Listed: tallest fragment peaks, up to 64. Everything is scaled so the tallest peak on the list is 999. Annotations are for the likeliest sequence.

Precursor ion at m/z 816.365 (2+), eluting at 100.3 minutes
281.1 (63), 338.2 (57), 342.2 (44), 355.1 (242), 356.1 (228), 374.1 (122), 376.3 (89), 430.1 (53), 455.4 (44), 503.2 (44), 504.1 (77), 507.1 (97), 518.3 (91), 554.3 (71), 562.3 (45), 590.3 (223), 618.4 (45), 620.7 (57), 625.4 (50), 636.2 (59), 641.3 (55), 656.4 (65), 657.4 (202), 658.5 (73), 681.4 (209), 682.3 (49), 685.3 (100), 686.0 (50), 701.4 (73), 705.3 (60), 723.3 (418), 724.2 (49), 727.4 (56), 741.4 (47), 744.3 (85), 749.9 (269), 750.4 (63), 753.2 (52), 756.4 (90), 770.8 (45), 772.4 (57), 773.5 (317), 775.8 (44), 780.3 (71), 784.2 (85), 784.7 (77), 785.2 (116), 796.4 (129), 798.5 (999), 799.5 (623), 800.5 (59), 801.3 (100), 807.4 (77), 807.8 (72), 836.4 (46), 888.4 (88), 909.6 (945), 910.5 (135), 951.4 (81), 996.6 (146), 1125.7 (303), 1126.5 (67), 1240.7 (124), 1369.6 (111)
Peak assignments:
- 507.1: y(4)
- 636.2: y(5)
- 723.3: y(6)
- 836.4: y(7)
- 951.4: y(8)
- 376.3: b(1)
- 518.3: b(3)
- 681.4: b(4)
- 796.4: b(5)
- 909.6: b(6)
- 996.6: b(7)
- 1125.7: b(8)
- 1240.7: b(9)
- 1369.6: b(10)
- 374.1: y(3)-H2O
- 705.3: y(6)-H2O
- 807.4: precursor-H2O++
- 682.3: b(4) isotope
- 724.2: y(6) isotope
- 910.5: b(6) isotope
- 1126.5: b(8) isotope
Top hit: [TMTpro]-AAAYDISEDEED
Estimated confidence: 99%
Not ruled out: none close
Modifications: a TMTpro tag on the N-terminus | Elemental formula: C62[13C]7H103N13[15N]2O30 | Bonds covered: 9 of 11 | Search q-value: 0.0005 | Neutral mass: 1630.715 Da | Order not shown by the fragments: E11-D12

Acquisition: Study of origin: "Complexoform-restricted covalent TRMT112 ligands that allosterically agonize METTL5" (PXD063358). Species: Homo sapiens. Sample details: strain: Ramos; material: cells; extract: streptavidin enrichment of probe-labelled proteins (protein-directed ABPP); method: TMT multiplex, MS3, Orbitrap; multiplexed conditions: DMSO or competitors FWG-1A, FWG-1B, FWG-2A, FWG-2B (50 µM, 3 h) followed by alkyne probes FWG-3A, FWG-3B, FWG-4A, FWG-4B (10 µM, 1 h); fraction: 02. Digestion of the proteins employed trypsin. Note that fragmentation was by CID. MS2 resolution: low (0.5 m/z tolerance).